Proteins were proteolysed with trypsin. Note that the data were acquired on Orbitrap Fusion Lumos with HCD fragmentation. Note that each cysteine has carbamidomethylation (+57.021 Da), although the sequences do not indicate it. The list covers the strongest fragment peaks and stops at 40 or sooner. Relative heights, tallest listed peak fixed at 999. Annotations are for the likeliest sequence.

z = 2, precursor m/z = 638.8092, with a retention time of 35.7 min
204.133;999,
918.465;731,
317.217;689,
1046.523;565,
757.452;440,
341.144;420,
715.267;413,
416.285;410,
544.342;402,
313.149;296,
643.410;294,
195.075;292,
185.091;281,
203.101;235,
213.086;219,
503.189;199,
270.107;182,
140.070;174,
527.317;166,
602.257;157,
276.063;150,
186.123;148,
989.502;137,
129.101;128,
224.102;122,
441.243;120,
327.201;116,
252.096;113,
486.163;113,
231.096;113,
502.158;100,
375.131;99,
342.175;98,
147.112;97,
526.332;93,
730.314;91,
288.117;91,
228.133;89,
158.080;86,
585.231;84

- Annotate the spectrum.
  y1: 147.112
y2: 204.133
y3: 317.217
y4: 416.285
y5: 544.342
y6: 643.410
y8: 918.465
y9: 989.502
y10: 1046.523
b2: 231.096
b3: 288.117
y1-H2O: 129.101
y2-H2O: 186.123
y5-NH3: 527.317
b2-H2O: 213.086
b3-H2O: 270.107
b4-H2O: 341.144
b7-H2O: 715.267
a2: 203.101
internal VQ: 228.133
internal CN(deam): 276.063
internal VQV: 327.201
internal CN(deam)V: 375.131
internal CN(deam)VQ: 503.189

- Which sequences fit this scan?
  ETGACN(deam)VQVIGK
Match probability: 99%

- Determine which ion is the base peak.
  Identity of m/z 204.133: y2 - the last 2 residues (GK), charge 1+.